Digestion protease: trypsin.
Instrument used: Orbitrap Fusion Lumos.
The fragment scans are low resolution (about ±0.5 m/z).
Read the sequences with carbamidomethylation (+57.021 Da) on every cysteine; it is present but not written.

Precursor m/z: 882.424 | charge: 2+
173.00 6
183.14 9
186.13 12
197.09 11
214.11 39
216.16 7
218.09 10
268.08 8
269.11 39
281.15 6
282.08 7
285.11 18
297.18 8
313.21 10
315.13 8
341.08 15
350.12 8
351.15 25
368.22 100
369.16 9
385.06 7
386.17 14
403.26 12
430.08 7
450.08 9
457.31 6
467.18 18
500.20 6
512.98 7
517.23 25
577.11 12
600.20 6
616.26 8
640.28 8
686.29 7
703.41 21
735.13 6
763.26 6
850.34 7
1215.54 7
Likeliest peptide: VNATVPSNMM(ox)SVNGQAK
Confidence: 75%
Competing matches: VNATVPSNM(ox)MSVNGQAK (20%)
Localization is not certain.
Annotated peaks under the best match:
173.00 6 none
183.14 9 none
186.13 12 a2
197.09 11 b2-NH3
214.11 39 b2
216.16 7 none
218.09 10 y2
268.08 8 b3-NH3
269.11 39 none
281.15 6 none
282.08 7 none
285.11 18 b3
297.18 8 none
313.21 10 none
315.13 8 none
341.08 15 none
350.12 8 none
351.15 25 none
368.22 100 b4-H2O
369.16 9 none
385.06 7 none
386.17 14 b4
403.26 12 y4
430.08 7 none
450.08 9 none
457.31 6 a5
467.18 18 b5-H2O
500.20 6 y5-NH3
512.98 7 none
517.23 25 y5
577.11 12 none
600.20 6 none
616.26 8 y6
640.28 8 y12++
686.29 7 y7-NH3
703.41 21 y7
735.13 6 none
763.26 6 none
850.34 7 y8
1215.54 7 none